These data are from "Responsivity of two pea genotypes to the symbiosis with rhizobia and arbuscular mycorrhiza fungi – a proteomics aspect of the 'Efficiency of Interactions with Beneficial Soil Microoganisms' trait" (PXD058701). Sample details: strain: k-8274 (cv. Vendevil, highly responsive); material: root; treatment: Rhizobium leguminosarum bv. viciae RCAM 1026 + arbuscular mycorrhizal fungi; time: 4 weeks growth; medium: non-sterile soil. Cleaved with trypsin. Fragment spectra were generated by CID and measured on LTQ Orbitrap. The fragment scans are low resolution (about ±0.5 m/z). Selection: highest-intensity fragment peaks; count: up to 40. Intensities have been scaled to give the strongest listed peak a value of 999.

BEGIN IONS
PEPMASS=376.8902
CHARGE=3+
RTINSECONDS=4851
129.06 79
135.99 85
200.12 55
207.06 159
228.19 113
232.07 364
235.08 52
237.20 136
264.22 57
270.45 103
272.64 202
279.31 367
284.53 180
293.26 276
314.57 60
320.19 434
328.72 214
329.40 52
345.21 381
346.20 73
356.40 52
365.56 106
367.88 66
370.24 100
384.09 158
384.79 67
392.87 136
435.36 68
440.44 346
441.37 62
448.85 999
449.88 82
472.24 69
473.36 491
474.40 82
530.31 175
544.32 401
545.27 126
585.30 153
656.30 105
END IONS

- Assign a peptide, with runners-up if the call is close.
    AKANSLAQLGR (confidence 90%)

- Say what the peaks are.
  473.36: y4
544.32: y5
345.21: y3
232.07: y2
440.44: b9-H2O²⁺
293.26: b6²⁺
328.72: b7²⁺
272.64: y5²⁺
585.30: b6
392.87: b8²⁺
545.27: y5 iso1
656.30: b7
135.99: b3²⁺
474.40: y4 iso1
472.24: b5
200.12: b2
329.40: y6²⁺

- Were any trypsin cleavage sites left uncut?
  Missed after K2; count 1.